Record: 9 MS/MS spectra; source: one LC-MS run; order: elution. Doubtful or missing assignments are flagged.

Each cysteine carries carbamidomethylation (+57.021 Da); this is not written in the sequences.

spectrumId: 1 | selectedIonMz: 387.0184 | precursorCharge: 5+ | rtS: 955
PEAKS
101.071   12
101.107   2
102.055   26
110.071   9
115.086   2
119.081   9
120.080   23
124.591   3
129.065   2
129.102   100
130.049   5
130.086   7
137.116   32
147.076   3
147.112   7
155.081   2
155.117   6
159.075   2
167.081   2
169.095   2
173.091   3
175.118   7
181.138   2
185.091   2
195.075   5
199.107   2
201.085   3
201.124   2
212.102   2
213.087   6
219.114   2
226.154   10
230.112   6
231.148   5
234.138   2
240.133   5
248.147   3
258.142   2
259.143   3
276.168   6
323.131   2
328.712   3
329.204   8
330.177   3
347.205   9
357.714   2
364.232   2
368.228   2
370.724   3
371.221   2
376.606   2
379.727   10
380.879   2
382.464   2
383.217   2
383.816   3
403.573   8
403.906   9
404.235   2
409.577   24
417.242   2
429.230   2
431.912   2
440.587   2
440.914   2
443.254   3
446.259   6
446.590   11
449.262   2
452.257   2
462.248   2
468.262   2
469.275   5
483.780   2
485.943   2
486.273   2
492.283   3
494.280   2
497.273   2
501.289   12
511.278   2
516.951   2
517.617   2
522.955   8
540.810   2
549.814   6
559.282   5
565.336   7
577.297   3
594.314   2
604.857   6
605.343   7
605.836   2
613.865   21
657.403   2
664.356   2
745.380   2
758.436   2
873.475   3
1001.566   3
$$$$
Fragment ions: 147.112 = y1; 657.403 = y5; 329.204 = y5++; 758.436 = y6; 379.727 = y6++; 873.475 = y7; 1001.566 = y8; 501.289 = y8++; 565.336 = y9++; 613.865 = y10++; 409.577 = y10+++; 452.257 = y11+++; 485.943 = y12+++; 276.168 = b2; 347.205 = b3; 577.297 = b5; 129.102 = y1-H2O; 130.086 = y1-NH3; 258.142 = y2-H2O; 370.724 = y6-H2O++; 371.221 = y6-NH3++; 492.283 = y8-H2O++; 604.857 = y10-H2O++; 605.343 = y10-NH3++; 259.143 = b2-NH3; 330.177 = b3-NH3; 230.112 = b4-NH3++; 559.282 = b5-H2O; 101.107 = a1; 469.275 = internal-PKKD; 101.071 = immonium Q; 102.055 = immonium E; 120.080 = immonium F; 486.273 = y12+++ isotope
Candidate peptides:
#1 KFAETQPKKDTPRKEK (prob. 0.99)
Matched intensity: 58%
Organism: Homo sapiens
Observed mass: 1930.056 Da
Residues the ladder does not order: K1-F2, P12-E15

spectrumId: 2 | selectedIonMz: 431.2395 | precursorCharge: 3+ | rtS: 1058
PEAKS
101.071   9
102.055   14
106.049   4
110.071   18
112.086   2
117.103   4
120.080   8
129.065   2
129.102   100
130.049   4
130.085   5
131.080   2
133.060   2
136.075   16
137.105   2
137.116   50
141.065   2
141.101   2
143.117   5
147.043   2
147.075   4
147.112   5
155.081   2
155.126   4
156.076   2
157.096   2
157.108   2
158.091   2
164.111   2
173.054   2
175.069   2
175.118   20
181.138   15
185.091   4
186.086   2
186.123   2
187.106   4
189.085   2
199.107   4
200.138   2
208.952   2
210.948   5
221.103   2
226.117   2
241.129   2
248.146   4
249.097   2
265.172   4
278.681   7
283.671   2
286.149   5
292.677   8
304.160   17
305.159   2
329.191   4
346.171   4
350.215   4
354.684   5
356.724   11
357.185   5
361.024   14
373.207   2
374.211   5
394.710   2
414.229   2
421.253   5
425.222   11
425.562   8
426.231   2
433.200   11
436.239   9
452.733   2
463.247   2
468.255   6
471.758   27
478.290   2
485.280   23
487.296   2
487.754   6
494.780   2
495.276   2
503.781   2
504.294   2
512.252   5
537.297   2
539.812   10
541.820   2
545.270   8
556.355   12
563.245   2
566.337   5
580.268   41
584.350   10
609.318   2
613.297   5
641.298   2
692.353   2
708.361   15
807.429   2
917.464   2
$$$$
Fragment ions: 175.118 = y1; 304.160 = y2; 433.200 = y3; 580.268 = y4; 708.361 = y5; 354.684 = y5++; 807.429 = y6; 503.781 = y8++; 286.149 = b2; 357.185 = b3; 485.280 = b4; 584.350 = b5; 292.677 = b5++; 356.724 = b6++; 494.780 = b8++; 157.108 = y1-H2O; 158.091 = y1-NH3; 563.245 = y4-NH3; 346.171 = y5-NH3++; 495.276 = y8-NH3++; 468.255 = b4-NH3; 566.337 = b5-H2O; 283.671 = b5-H2O++; 421.253 = b7-H2O++; 329.191 = a3; 556.355 = a5; 425.562 = parent-NH3+++; 102.055 = immonium E; 112.086 = immonium R-NH3; 120.080 = immonium F
Candidate peptides:
#1 REAKVKFEER (prob. 0.99)
Matched intensity: 36%
Organism: Homo sapiens
Observed mass: 1290.697 Da
Residues the ladder does not order: R1-E2

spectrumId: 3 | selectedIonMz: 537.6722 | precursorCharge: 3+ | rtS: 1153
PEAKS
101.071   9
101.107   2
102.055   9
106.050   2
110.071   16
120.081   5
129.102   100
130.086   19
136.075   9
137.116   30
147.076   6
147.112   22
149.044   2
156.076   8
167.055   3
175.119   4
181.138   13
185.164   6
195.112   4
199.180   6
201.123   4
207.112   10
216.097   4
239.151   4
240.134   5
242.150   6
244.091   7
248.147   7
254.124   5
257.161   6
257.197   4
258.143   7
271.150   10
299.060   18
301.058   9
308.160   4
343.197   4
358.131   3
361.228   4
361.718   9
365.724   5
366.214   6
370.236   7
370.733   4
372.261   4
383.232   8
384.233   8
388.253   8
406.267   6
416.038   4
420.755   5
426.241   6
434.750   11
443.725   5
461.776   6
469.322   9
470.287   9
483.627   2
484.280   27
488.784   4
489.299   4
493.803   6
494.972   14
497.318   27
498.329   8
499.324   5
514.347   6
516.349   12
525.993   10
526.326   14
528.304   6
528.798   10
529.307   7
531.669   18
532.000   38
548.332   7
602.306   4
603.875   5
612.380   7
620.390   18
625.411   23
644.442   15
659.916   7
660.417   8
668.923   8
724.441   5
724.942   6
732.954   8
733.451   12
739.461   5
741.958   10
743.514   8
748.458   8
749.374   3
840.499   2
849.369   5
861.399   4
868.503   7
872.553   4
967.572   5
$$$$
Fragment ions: 147.112 = y1; 388.253 = y3; 516.349 = y4; 644.442 = y5; 743.514 = y6; 372.261 = y6++; 872.553 = y7; 493.803 = y8++; 271.150 = b2; 384.233 = b3; 497.318 = b4; 625.411 = b5; 739.461 = b6; 370.236 = b6++; 868.503 = b7; 434.750 = b7++; 967.572 = b8; 484.280 = b8++; 548.332 = b9++; 612.380 = b10++; 668.923 = b11++; 732.954 = b12++; 129.102 = y1-H2O; 130.086 = y1-NH3; 257.161 = y2-H2O; 258.143 = y2-NH3; 499.324 = y4-NH3; 254.124 = b2-NH3; 361.228 = b6-H2O++; 361.718 = b6-NH3++; 426.241 = b7-NH3++; 603.875 = b10-NH3++; 659.916 = b11-H2O++; 660.417 = b11-NH3++; 724.441 = b12-NH3++; 469.322 = a4; 840.499 = a7; 531.669 = parent-H2O+++; 532.000 = parent-NH3+++; 216.097 = internal-NE-CO; 242.150 = internal-LQ; 244.091 = internal-NE; 257.197 = internal-KK; 101.071 = immonium Q; 101.107 = immonium K; 102.055 = immonium E; 724.942 = b12-NH3++ isotope; 733.451 = b12++ isotope
Candidate peptides:
#1 NRIIKNEVKKLQK (prob. 0.99)
Matched intensity: 59%
Organism: Homo sapiens
Observed mass: 1609.995 Da
Residues the ladder does not order: N1-R2

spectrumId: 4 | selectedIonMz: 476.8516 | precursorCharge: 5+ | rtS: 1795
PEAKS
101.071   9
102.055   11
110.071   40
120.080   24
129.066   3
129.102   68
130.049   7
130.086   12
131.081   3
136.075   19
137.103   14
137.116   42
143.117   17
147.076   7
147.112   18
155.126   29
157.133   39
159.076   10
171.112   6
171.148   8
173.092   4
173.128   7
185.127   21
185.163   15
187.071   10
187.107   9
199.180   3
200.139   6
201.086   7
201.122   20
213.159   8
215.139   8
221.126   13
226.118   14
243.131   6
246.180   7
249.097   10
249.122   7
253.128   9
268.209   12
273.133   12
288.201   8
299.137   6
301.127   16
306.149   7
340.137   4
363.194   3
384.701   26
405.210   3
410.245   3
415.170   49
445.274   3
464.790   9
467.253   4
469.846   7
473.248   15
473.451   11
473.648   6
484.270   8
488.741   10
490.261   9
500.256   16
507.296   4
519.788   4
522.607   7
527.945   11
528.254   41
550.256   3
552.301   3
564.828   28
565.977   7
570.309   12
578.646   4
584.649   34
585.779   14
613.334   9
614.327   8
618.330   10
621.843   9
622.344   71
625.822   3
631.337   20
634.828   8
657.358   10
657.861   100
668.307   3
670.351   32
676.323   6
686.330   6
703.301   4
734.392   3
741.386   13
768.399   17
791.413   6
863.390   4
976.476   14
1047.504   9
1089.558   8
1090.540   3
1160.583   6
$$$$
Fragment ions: 147.112 = y1; 246.180 = y2; 445.274 = y4; 631.337 = y6; 768.399 = y7; 384.701 = y7++; 484.270 = y9++; 519.788 = y10++; 570.309 = y11++; 634.828 = y12++; 670.351 = y13++; 734.392 = y14++; 791.413 = y15++; 527.945 = y15+++; 584.649 = y17+++; 618.330 = y18+++; 301.127 = b2; 415.170 = b4; 528.254 = b5; 686.330 = b7; 129.102 = y1-H2O; 130.086 = y1-NH3; 613.334 = y6-H2O; 625.822 = y12-H2O++; 340.137 = b3-H2O; 306.149 = b6-H2O++; 668.307 = b7-H2O; 273.133 = a2; 500.256 = a5; 473.248 = parent-H2O^5; 473.451 = parent-NH3^5; 101.071 = immonium Q; 102.055 = immonium E; 110.071 = immonium H; 136.075 = immonium Y; 473.648 = parent-NH3^5 isotope
Candidate peptides:
#1 HYGGLTGLNKAETAAKHGEAQVK (prob. 0.99)
Matched intensity: 42%
Observed mass: 2379.222 Da
Residues the ladder does not order: H1-Y2, A15-K16, G18-E19, A20-Q21

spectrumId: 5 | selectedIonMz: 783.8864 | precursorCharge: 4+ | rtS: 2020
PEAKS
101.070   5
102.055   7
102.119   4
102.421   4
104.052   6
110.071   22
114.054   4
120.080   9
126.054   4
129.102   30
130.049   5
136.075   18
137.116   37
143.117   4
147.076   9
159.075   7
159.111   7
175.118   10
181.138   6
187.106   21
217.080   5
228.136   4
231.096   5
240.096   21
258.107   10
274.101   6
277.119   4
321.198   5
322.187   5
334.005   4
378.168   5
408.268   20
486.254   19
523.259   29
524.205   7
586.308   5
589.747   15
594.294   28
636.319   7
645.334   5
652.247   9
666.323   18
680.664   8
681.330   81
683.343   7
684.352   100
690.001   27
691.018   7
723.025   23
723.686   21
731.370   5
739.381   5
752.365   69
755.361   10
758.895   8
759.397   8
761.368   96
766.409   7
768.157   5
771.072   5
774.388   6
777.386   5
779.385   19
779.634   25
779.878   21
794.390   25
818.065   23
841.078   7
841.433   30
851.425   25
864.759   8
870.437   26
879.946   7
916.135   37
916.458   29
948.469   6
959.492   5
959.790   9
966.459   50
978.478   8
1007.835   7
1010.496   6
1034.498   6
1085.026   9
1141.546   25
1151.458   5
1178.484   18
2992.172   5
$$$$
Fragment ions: 175.118 = y1; 322.187 = y2; 523.259 = y4; 594.294 = y5; 681.330 = y6; 752.365 = y7; 851.425 = y8; 966.459 = y9; 841.433 = y25+++; 870.437 = y26+++; 916.135 = y27+++; 114.054 = b1; 258.107 = b3; 524.205 = b5; 666.323 = b20+++; 1034.498 = b21++; 690.001 = b21+++; 723.025 = b22+++; 1141.546 = b23++; 761.368 = b23+++; 794.390 = b24+++; 818.065 = b25+++; 240.096 = b3-H2O; 779.385 = parent-H2O++++; 779.634 = parent-NH3++++; 159.075 = internal-SA; 274.101 = internal-SGE; 101.070 = immonium Q; 102.055 = immonium E; 110.071 = immonium H; 120.080 = immonium F; 779.878 = parent-NH3++++ isotope
Candidate peptides:
#1 [+42.0106]-ASGEHSPGSGAARRPLHSAQAVDVASASNFR (prob. 0.99)
Matched intensity: 57%
Organism: Homo sapiens
Observed mass: 3131.516 Da
Residues the ladder does not order: S2-G3, P7-Q20, S28-N29

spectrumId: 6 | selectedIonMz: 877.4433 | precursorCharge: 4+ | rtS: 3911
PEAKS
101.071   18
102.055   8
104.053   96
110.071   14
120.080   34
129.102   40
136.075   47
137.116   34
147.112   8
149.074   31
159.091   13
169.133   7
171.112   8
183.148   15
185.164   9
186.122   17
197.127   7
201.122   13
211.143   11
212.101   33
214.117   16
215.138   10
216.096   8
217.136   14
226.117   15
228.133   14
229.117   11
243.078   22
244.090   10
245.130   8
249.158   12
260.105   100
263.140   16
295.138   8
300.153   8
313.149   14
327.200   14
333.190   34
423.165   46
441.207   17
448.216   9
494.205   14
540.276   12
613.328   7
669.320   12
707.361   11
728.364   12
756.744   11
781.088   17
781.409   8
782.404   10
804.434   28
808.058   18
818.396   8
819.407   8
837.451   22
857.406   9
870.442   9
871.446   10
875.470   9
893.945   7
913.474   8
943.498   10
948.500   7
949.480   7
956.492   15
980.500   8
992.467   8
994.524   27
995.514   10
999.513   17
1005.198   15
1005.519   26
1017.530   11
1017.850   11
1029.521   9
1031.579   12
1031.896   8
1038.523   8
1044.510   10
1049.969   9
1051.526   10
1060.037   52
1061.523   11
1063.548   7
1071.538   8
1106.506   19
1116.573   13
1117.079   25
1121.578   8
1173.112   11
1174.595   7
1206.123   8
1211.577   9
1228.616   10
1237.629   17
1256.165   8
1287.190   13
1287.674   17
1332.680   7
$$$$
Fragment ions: 147.112 = y1; 333.190 = y2; 448.216 = y3; 870.442 = y6; 1060.037 = y17++; 1116.573 = y18++; 1173.112 = y19++; 782.404 = y19+++; 1237.629 = y20++; 1287.190 = y21++; 1005.198 = y25+++; 260.105 = b2; 423.165 = b3; 494.205 = b4; 129.102 = y1-H2O; 216.096 = y3-NH3++; 980.500 = y7-H2O; 1051.526 = y17-NH3++; 1228.616 = y20-H2O++; 243.078 = b2-NH3; 295.138 = internal-PNT-H2O; 313.149 = internal-PNT; 441.207 = internal-PNTQ; 540.276 = internal-PNTQV; 669.320 = internal-PNTQVE; 101.071 = immonium Q; 102.055 = immonium E; 104.053 = immonium M; 110.071 = immonium H; 120.080 = immonium F; 136.075 = immonium Y; 159.091 = immonium W; 871.446 = y6 isotope; 1117.079 = y18++ isotope
Candidate peptides:
#1 MQYAPNTQVEILPQGHESPIFKQFFKDWK (prob. 0.90)
Matched intensity: 48%
Organism: Homo sapiens
Observed mass: 3505.744 Da
Residues the ladder does not order: M1-Q2, P5-Q8, P13-Q23, F24-K26

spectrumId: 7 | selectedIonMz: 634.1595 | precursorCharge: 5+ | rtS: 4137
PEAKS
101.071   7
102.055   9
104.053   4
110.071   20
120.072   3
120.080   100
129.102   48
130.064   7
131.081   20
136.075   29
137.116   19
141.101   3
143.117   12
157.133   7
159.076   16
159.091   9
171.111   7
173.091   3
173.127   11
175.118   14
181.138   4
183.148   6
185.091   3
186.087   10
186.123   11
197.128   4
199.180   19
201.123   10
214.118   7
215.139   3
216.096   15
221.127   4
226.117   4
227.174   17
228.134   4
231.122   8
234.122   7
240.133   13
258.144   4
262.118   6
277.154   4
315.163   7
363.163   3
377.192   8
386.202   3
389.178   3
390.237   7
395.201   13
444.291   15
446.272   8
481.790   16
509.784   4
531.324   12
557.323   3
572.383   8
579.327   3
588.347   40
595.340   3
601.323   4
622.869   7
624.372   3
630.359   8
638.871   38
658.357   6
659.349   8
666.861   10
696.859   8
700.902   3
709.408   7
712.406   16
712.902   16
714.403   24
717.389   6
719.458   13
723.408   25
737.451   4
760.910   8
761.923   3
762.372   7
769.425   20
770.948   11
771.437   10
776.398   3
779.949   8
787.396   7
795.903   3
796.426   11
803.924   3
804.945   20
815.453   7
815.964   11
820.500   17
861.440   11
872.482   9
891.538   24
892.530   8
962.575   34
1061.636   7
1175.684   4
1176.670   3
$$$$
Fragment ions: 175.118 = y1; 444.291 = y4; 572.383 = y5; 719.458 = y6; 820.500 = y7; 891.538 = y8; 446.272 = y8++; 962.575 = y9; 481.790 = y9++; 1061.636 = y10; 531.324 = y10++; 1175.684 = y11; 588.347 = y11++; 638.871 = y12++; 712.406 = y13++; 769.425 = y14++; 804.945 = y15++; 258.144 = b2; 395.201 = b3; 509.784 = b9++; 622.869 = b11++; 723.408 = b14++; 779.949 = b15++; 872.482 = b17++; 630.359 = y12-NH3++; 760.910 = y14-NH3++; 796.426 = y15-NH3++; 240.133 = b2-H2O; 377.192 = b3-H2O; 557.323 = b10-H2O++; 714.403 = b14-H2O++; 770.948 = b15-H2O++; 771.437 = b15-NH3++; 102.055 = a1; 143.117 = internal-IG-CO; 171.111 = internal-IG; 173.091 = internal-AT; 173.127 = internal-SI-CO; 186.087 = internal-AN; 186.123 = internal-GK; 199.180 = internal-IL-CO; 201.123 = internal-SI; 214.118 = internal-NV; 216.096 = internal-TN; 227.174 = internal-IL; 228.134 = internal-IGG; 234.122 = internal-NF-CO; 262.118 = internal-NF; 315.163 = internal-TNV; 363.163 = internal-NFT; 386.202 = internal-SIAN; 624.372 = internal-PDGKIL; 110.071 = immonium H; 120.080 = immonium F; 712.902 = y13++ isotope
Candidate peptides:
#1 EKHPDGKILIIGGSIANFTNVAATFKGIVR (prob. 0.99)
Matched intensity: 69%
Organism: Homo sapiens
Observed mass: 3165.761 Da
Residues the ladder does not order: E1-K2, P4-L9, G12-S14, G27-V29

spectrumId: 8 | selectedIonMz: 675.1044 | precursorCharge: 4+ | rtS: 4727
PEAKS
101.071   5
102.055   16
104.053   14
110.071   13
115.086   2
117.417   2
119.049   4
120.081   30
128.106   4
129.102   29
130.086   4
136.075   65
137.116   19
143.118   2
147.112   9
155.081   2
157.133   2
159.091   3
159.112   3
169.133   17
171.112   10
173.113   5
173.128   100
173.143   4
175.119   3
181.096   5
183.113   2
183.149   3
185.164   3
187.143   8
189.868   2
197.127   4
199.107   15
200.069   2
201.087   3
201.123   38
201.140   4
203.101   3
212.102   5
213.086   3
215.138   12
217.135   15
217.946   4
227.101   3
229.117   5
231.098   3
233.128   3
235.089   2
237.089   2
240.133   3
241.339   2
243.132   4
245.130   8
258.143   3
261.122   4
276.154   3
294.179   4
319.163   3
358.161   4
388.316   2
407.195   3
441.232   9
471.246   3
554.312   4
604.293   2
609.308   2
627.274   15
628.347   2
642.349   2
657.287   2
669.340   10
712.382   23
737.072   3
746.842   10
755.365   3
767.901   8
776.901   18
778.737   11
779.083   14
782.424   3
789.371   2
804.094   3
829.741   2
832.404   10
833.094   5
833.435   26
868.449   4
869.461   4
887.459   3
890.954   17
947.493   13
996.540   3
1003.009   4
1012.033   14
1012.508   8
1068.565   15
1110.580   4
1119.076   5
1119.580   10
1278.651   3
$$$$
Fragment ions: 147.112 = y1; 276.154 = y2; 407.195 = y3; 627.274 = y5; 755.365 = y6; 868.449 = y7; 996.540 = y8; 712.382 = y12++; 776.901 = y13++; 833.435 = y14++; 890.954 = y15++; 947.493 = y16++; 1012.033 = y17++; 1068.565 = y18++; 1119.076 = y19++; 778.737 = y20+++; 833.094 = y21+++; 201.123 = b2; 129.102 = y1-H2O; 130.086 = y1-NH3; 258.143 = y2-H2O; 767.901 = y13-H2O++; 1003.009 = y17-H2O++; 1110.580 = y19-NH3++; 183.113 = b2-H2O; 173.128 = a2; 171.112 = internal-PT-CO; 181.096 = internal-PT-H2O; 187.143 = internal-TL-CO; 197.127 = internal-TL-H2O; 199.107 = internal-PT; 215.138 = internal-TL; 229.117 = internal-ID; 233.128 = internal-YP-CO; 243.132 = internal-LE; 261.122 = internal-YP; 358.161 = internal-EID; 441.232 = internal-PTLE; 554.312 = internal-PTLEI; 669.340 = internal-PTLEID; 101.071 = immonium Q; 102.055 = immonium E; 104.053 = immonium M; 136.075 = immonium Y; 1119.580 = y19++ isotope
Candidate peptides:
#1 SIYPTLEIDIEGELQKLKGYMEK (prob. 0.99)
Matched intensity: 68%
Organism: Homo sapiens
Observed mass: 2696.388 Da
Residues the ladder does not order: S1-I2, G12-Q15, G19-Y20

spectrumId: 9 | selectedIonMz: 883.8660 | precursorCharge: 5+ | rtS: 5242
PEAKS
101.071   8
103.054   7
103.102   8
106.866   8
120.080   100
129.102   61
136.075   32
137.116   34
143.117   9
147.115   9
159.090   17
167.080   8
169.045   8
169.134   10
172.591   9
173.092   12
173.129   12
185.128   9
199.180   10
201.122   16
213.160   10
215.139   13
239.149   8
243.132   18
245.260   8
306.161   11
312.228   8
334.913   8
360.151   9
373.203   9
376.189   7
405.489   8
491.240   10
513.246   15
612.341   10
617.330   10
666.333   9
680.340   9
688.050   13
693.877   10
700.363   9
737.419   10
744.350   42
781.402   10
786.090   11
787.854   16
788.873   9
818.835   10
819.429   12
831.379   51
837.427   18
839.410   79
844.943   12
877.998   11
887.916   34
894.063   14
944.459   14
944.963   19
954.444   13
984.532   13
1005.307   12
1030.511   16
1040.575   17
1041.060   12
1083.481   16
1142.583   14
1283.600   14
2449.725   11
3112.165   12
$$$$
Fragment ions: 376.189 = y3; 513.246 = y4; 839.410 = y7; 954.444 = y8; 1083.481 = y9; 1283.600 = y11; 744.350 = y13++; 787.854 = y14++; 831.379 = y15++; 887.916 = y16++; 944.459 = y17++; 1030.511 = y19++; 239.149 = b2-H2O; 120.080 = b2-H2O++; 819.429 = b15-NH3++; 101.071 = a1; 312.228 = internal-LVV; 944.963 = y17++ isotope
Candidate peptides:
#1 QKAEADKNDKAVKDLVVLLFETALLSSGFSLEDPQTHSNR via the M+1 peak (prob. 0.65)
#2 QKAEADKN[+0.9840]DKAVKDLVVLLFETALLSSGFSLEDPQTHSNR (prob. 0.20)
#3 other (prob. 0.15)
The 1 Da shift has two readings: isotope or deamidation.
Organism: Homo sapiens
Observed mass: 4414.294 Da (M+1 peak)

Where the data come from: The material is from Homo sapiens. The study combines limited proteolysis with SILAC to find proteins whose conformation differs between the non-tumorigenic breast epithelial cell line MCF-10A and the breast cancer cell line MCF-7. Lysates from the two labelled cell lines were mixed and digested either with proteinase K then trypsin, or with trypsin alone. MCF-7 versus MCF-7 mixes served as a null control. Experimental condition: material: cell lysate; method: SILAC, Q Exactive; silac pair: MCF-10A vs MCF-7. Protein digestion was performed with trypsin. The technique used to fragment the peptides was HCD.